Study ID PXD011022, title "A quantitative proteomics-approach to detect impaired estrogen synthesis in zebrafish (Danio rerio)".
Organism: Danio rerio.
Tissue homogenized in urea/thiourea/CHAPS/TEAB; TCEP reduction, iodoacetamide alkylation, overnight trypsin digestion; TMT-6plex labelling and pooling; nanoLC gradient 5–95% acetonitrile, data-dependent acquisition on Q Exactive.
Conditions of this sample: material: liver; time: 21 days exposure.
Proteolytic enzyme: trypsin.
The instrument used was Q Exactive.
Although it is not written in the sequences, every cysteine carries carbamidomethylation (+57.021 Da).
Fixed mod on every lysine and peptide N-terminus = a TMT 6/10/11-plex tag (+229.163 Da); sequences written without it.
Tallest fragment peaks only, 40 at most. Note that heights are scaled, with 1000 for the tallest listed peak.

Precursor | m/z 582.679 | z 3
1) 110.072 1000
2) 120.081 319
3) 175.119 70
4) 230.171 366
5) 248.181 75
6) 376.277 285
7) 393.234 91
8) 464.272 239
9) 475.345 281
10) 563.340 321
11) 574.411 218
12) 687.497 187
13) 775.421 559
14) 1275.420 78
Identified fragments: 110.072: H immonium, 120.081: F immonium, 230.171: intact tag, 376.277: y1, 393.234: b1, 464.272: b2, 475.345: y2, 563.340: b3, 574.411: y3, 687.497: y4, 775.421: b5
Ranked matches:
- YAVPDHFLVVK (0.99)
Modifications: only the fixed ones | Cleavages seen: 8 of 10 | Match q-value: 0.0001 | Protein's organism: Danio rerio | Measured neutral mass: 1745.015 Da